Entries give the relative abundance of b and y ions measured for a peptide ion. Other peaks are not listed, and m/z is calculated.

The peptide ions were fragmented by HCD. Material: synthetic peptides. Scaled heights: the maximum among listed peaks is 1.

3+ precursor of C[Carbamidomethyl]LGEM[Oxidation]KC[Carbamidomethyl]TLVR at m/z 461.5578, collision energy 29
1) 175.119  0.186 = y1
2) 274.122  0.123 = b2
3) 274.187  0.119 = y2
4) 324.679  0.020 = y5++
5) 331.143  0.063 = b3
6) 368.162  0.013 = b6++
7) 387.271  0.150 = y3
8) 388.726  0.075 = y6++
9) 460.186  0.022 = b4
10) 462.244  0.343 = y7++
11) 488.319  0.335 = y4
12) 526.765  0.020 = y8++
13) 555.276  1.000 = y9++
14) 611.818  0.241 = y10++
15) 648.350  0.536 = y5
16) 776.445  0.212 = y6
17) 923.480  0.020 = y7

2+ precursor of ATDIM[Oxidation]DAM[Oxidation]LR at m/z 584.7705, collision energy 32
1) 173.092  0.254 = b2
2) 175.119  0.166 = y1
3) 288.119  0.619 = b3
4) 288.203  0.111 = y2
5) 384.673  0.192 = y6++
6) 401.203  0.085 = b4
7) 435.238  0.132 = y3
8) 441.215  0.241 = y7++
9) 506.276  0.329 = y4
10) 548.238  0.020 = b5
11) 549.252  0.045 = y9++
12) 621.302  0.751 = y5
13) 768.338  1.000 = y6
14) 881.422  0.190 = y7
15) 996.449  0.285 = y8

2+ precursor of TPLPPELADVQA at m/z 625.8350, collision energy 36
1) 199.108  0.170 = b2
2) 218.114  0.306 = y2
3) 312.192  0.180 = b3
4) 409.245  0.327 = b4
5) 635.340  0.619 = b6
6) 748.424  0.481 = b7
7) 819.461  0.151 = b8
8) 934.488  1.000 = b9
9) 1033.556  0.101 = b10

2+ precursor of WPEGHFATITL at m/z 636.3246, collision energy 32
1) 132.102  0.358 = y1
2) 233.150  1.000 = y2
3) 413.182  0.098 = b3
4) 413.188  0.098 = b7++
5) 463.711  0.212 = b8++
6) 607.262  0.109 = b5
7) 754.331  0.115 = b6
8) 825.368  0.135 = b7
9) 926.416  0.332 = b8
10) 1039.500  0.298 = b9
11) 1085.563  0.112 = y10

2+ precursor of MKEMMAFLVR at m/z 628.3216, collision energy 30
1) 175.119  0.137 = y1
2) 260.143  0.223 = b2
3) 274.187  0.015 = y2
4) 387.271  0.037 = y3
5) 389.185  0.237 = b3
6) 520.226  0.056 = b4
7) 534.340  0.069 = y4
8) 562.801  0.299 = y9++
9) 605.377  0.220 = y5
10) 651.266  0.020 = b5
11) 736.417  0.265 = y6
12) 867.458  0.444 = y7
13) 996.501  1.000 = y8
14) 1124.595  0.063 = y9

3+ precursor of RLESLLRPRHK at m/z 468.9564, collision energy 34
1) 147.113  0.914 = y1
2) 284.172  0.385 = y2
3) 399.235  0.433 = b3
4) 434.772  0.635 = b7++
5) 486.267  0.442 = b4
6) 503.817  0.227 = y8++
7) 537.326  0.663 = y4
8) 561.349  1.000 = b9++
9) 568.338  0.305 = y9++
10) 599.351  0.568 = b5
11) 624.880  0.530 = y10++
12) 629.878  0.208 = b10++

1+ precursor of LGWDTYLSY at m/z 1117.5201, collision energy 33
1) 171.113  0.059 = b2
2) 182.081  0.053 = y1
3) 269.113  0.288 = y2
4) 357.192  0.245 = b3
5) 382.197  0.111 = y3
6) 472.219  1.000 = b4
7) 545.261  0.201 = y4
8) 573.267  0.365 = b5
9) 736.330  0.662 = b6
10) 849.414  0.192 = b7
11) 936.446  0.087 = b8

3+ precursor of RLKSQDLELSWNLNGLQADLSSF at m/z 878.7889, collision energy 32
1) 166.086  1.000 = y1
2) 253.118  0.791 = y2
3) 340.150  0.148 = y3
4) 485.769  0.098 = b8++
5) 542.311  0.111 = b9++
6) 585.828  0.122 = b10++
7) 728.405  0.232 = b6
8) 735.889  0.247 = b12++
9) 877.963  0.261 = b15++
10) 934.505  0.143 = b16++
11) 970.532  0.268 = b8
12) 998.534  0.160 = b17++
13) 1083.616  0.223 = b9
14) 1091.566  0.333 = b19++
15) 1170.648  0.147 = b10

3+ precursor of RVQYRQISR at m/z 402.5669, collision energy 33
1) 175.119  1.000 = y1
2) 256.177  0.100 = b2
3) 262.151  0.155 = y2
4) 352.204  0.154 = b5++
5) 375.235  0.167 = y3
6) 384.235  0.227 = b3
7) 411.733  0.050 = y6++
8) 416.233  0.101 = b6++
9) 475.762  0.110 = y7++
10) 503.294  0.220 = y4
11) 525.296  0.390 = y8++
12) 547.299  0.116 = b4

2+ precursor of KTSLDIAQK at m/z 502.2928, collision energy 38
1) 147.113  1.000 = y1
2) 230.150  0.179 = b2
3) 275.171  0.436 = y2
4) 346.208  0.898 = y3
5) 429.240  0.163 = b8++
6) 430.266  0.070 = b4
7) 459.293  0.455 = y4
8) 545.293  0.396 = b5
9) 574.320  0.228 = y5
10) 658.377  0.234 = b6
11) 729.414  0.153 = b7
12) 774.436  0.689 = y7
13) 875.483  0.783 = y8